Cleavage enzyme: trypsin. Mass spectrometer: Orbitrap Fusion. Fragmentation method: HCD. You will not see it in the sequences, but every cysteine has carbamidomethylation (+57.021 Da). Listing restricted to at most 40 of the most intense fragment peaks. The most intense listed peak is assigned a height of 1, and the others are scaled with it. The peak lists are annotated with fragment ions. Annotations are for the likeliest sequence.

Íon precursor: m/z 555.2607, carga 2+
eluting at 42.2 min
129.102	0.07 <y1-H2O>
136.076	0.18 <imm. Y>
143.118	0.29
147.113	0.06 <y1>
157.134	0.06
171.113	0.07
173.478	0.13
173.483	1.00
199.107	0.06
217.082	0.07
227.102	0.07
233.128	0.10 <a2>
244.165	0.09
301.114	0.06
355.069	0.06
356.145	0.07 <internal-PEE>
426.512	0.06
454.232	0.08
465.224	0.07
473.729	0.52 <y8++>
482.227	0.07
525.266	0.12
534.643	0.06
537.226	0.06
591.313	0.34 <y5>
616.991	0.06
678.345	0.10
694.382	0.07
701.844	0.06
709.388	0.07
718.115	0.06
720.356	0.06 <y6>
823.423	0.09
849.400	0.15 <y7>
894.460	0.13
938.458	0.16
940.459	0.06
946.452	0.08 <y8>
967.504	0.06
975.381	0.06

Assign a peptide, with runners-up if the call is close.
- YPEEPPSYK [99%]

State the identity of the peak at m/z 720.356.
m/z 720.356 is identified as y6, representing the last 6 residues (EPPSYK), charge 1+.